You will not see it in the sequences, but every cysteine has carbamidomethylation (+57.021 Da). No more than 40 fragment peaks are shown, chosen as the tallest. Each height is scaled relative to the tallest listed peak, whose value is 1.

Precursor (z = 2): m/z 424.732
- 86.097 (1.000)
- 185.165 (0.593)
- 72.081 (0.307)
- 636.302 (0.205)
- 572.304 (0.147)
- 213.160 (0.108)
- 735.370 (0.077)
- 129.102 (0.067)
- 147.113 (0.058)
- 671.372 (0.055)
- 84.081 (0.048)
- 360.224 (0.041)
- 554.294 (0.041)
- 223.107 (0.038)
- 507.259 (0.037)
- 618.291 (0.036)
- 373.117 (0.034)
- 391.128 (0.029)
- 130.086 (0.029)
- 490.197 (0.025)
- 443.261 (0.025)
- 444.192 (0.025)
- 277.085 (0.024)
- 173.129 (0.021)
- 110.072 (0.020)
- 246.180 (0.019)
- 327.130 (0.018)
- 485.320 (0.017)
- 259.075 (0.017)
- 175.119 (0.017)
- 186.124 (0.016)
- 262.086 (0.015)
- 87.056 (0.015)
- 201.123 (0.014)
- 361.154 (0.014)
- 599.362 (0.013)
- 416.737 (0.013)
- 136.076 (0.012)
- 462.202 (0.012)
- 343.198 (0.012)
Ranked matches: {"LVEM[+15.9949]NVK": "99%"}
Modifications: oxidation on M4 | Explained intensity: 92% | Protein's organism: Acetivibrio thermocellus | Precursor neutral mass: 847.449 Da | Order taken from the database: none
Peaks accounted for:
  86.097 imm. L/I
  185.165 a2
  72.081 imm. V
  636.302 y5
  572.304 y5-64
  213.160 b2
  735.370 y6
  129.102 y1-18
  147.113 y1
  671.372 y6-64
  84.081 imm. K-17
  360.224 y3
  507.259 y4
  618.291 y5-18
  373.117 int EM[+15.9949]N-18
  391.128 int EM[+15.9949]N
  130.086 y1-17
  490.197 int VEM[+15.9949]N
  443.261 y4-64
  277.085 int EM[+15.9949]
  246.180 y2
  259.075 int EM[+15.9949]-18
  262.086 int M[+15.9949]N
  87.056 imm. N
  361.154 int M[+15.9949]NV
  343.198 y3-17

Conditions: Conditions of this sample: organism: SEM1b microbial consortium (Ruminiclostridium thermocellum, Coprothermobacter proteolyticus, Methanothermobacter thermautotrophicus and others); material: cells from culture; medium: spruce cellulose medium; time: 23 h. Digestion enzyme: trypsin. MS/MS on Q Exactive, fragmentation by HCD.